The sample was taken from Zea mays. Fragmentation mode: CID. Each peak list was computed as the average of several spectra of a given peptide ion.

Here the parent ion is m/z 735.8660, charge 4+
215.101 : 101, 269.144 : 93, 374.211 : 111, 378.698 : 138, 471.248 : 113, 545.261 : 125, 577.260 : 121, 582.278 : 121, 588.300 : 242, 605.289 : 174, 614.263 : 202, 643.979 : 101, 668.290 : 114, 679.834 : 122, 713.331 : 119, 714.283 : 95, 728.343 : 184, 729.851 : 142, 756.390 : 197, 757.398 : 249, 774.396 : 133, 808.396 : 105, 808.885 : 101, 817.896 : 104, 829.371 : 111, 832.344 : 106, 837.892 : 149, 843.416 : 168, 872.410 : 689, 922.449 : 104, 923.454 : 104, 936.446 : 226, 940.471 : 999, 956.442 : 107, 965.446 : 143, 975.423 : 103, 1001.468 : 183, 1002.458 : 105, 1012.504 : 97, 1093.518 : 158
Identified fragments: {"374.21": "y4", "588.30": "y6", "756.39": "y8", "378.70": "y8++", "843.42": "y9", "940.47": "y10", "808.40": "b15++", "872.41": "b16++", "965.45": "b17++", "643.98": "b17+++", "922.45": "y10-H2O", "923.45": "y10-NH3", "614.26": "b11-H2O++", "956.44": "b17-H2O++", "215.10": "internal DV", "808.89": "b15++ iso1"}
Assignment: TPQPPKPSC[+57.0215]HDVITGQWAPSPADVAAGR
Confidence in the match: 0.90
Matched intensity: 53%
Cleavages seen: 8 of 27
Order not shown by the fragments: T1-G15, P21-A22, D23-V24, A25-R28